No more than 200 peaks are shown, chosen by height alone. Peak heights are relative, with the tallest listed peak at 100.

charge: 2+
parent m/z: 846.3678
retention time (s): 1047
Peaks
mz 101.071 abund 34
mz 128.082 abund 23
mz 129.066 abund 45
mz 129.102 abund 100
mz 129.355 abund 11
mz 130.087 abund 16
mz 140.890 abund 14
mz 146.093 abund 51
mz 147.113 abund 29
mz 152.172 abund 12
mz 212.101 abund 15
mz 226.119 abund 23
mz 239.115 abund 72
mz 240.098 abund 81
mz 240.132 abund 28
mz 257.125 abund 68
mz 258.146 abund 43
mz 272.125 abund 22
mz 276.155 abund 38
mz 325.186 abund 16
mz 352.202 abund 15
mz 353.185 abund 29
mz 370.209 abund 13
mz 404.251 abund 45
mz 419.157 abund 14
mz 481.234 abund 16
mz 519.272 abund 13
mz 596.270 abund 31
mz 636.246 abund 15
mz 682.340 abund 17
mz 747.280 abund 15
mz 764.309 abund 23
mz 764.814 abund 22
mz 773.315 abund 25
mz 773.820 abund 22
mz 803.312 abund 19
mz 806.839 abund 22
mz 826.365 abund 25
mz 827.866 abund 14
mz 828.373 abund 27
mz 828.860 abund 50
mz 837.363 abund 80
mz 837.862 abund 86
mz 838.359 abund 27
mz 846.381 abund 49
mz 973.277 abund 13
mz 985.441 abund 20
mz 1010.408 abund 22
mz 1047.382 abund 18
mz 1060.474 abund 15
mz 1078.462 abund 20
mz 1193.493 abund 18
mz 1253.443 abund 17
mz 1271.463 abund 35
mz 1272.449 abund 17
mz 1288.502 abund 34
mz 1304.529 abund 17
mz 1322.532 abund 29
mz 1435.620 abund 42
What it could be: {"QQIEDATSDYDKEK plus a sodium ion in place of a proton (+21.982 Da), site not determined": "good, 90%"}
Fragment matches: a1+ (101.071), y1-H2O+ (129.102), y1-NH3+ (130.087), y1+ (147.113), b2-H2O+ (239.115), b2-NH3+ (240.098), b2+ (257.125), y2-H2O+ (258.146), y2+ (276.155), b3-H2O+ (352.202), b3-NH3+ (353.185), b3+ (370.209), y3+ (404.251), b4-H2O+ (481.234), y4+ (519.272), y5+ (682.340), b13-H2O++ (764.309), b13-H2O++ M+1 (764.814), b13++ (773.315), b13++ M+1 (773.820), precursor-H2O++ (837.363), precursor-H2O++ M+1 (837.862), precursor-H2O++ M+2 (838.359), y8+ (985.441), b9+ (1010.408), y10+ (1193.493), b11-NH3+ (1271.463), b11+ (1288.502), y11-H2O+ (1304.529), y11+ (1322.532), y12+ (1435.620)

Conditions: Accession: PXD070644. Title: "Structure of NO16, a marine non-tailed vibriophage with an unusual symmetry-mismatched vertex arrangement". Organisms in this study: Vibrio anguillarum and Elsinorevirus NO16. Experimental condition: material: SDS-PAGE gel band (60 kDa) of purified phage preparation; extract: in-gel trypsin digestion. Enzyme: trypsin. Precursors were fragmented using HCD; instrument: Orbitrap Exploris 240.